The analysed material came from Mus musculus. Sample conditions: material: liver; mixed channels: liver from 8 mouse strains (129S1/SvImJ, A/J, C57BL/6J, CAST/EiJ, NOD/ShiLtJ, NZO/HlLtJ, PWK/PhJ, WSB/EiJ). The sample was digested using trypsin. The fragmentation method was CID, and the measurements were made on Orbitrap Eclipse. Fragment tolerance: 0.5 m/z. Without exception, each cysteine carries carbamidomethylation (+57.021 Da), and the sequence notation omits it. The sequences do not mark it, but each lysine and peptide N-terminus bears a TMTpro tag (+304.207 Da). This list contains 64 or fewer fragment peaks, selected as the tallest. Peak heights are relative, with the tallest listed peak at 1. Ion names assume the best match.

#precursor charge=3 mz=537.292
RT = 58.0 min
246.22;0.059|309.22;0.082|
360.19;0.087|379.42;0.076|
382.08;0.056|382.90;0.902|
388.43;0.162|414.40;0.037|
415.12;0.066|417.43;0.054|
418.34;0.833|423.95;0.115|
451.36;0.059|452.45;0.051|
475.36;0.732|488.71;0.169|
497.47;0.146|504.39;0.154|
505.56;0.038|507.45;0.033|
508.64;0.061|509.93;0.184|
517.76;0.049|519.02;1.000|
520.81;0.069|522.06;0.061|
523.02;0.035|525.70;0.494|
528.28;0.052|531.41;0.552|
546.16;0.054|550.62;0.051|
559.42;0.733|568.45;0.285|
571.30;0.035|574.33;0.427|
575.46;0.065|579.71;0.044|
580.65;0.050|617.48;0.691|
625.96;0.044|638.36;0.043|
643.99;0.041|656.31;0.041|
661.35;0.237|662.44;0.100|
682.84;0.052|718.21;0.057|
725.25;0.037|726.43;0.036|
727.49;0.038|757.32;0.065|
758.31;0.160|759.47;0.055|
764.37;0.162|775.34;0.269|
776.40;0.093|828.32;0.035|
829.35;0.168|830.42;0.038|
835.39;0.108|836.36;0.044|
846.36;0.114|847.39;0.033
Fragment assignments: 246.22 = y2 | 360.19 = y3 | 574.33 = y5 | 661.35 = y6 | 775.34 = y7 | 388.43 = y7^2+ | 846.36 = y8 | 423.95 = y8^2+ | 497.47 = y9^2+ | 504.39 = b2 | 617.48 = b3 | 309.22 = b3^2+ | 764.37 = b4 | 382.90 = b4^2+ | 835.39 = b5 | 519.02 = b7^2+ | 568.45 = b8^2+ | 509.93 = b7-H2O^2+ | 559.42 = b8-H2O^2+ | 475.36 = y4 or b6^2+ | 531.41 = prec-H2O^3+ | 505.56 = b2 isotope | 575.46 = y5 isotope | 662.44 = y6 isotope | 776.40 = y7 isotope | 836.36 = b5 isotope | 847.39 = y8 isotope
Proposed sequence: AQIFANSVDNAR [secure, 99%]
Mods: only the fixed ones | Calculated monoisotopic mass: 1608.8545 Da | Organism: Mus musculus